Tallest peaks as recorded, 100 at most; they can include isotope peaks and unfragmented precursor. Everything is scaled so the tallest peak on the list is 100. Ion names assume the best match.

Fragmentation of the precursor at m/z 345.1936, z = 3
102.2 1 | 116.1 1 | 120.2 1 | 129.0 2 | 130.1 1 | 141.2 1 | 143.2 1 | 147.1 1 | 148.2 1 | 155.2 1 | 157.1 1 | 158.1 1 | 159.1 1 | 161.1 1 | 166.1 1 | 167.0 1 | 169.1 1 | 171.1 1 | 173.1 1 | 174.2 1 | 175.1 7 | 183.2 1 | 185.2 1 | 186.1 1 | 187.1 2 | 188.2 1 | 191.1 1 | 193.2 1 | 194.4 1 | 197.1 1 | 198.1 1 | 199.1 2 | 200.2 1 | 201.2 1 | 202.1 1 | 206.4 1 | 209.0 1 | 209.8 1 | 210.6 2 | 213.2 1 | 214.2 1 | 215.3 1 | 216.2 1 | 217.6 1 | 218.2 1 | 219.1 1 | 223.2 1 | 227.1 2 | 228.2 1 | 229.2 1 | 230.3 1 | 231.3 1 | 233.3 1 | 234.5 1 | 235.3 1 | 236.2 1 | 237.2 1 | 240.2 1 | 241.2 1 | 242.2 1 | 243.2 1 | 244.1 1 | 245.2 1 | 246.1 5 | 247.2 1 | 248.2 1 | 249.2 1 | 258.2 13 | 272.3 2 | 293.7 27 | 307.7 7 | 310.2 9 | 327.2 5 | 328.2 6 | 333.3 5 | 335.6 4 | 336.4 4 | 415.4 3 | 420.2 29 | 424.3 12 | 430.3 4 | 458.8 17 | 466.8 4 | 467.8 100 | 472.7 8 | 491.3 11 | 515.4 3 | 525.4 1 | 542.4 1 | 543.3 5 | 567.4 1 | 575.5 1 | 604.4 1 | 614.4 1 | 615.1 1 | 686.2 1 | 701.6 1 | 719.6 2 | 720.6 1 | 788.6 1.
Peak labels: [(467.8, "y8++"), (420.2, "y3"), (293.7, "y5-H2O++"), (458.8, "y8-H2O++"), (424.3, "y7++"), (491.3, "y4"), (307.7, "b6++"), (246.1, "y4++"), (543.3, "b5"), (333.3, "y2"), (430.3, "b4"), (415.4, "y7-H2O++"), (272.3, "b5++")]
Candidates, best first:
- VSKDIASWK - 99%
Mods: none
Elemental formula: C47H76N12O14
Mass error: -1.4 ppm
Share of listed intensity explained: 68%
Bonds covered: 6 of 8
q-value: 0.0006
Protein match: ribonucleoside-diphosphate reductase (nrdF, A0A0H3K6R4)
Protein positions: 32-40
Species: Staphylococcus aureus

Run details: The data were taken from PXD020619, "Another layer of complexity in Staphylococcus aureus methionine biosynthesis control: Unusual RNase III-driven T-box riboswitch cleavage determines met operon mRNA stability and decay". Sampled organism(s): Staphylococcus aureus subsp. aureus str. Newman. Sample conditions: strain: Newman; material: cells; medium: chemically defined medium without methionine; treatment: methionine addition after methionine deprivation; dose: 10 mM methionine. The proteins were cleaved with trypsin. Low-resolution MS/MS; allow 0.5 m/z on fragment masses.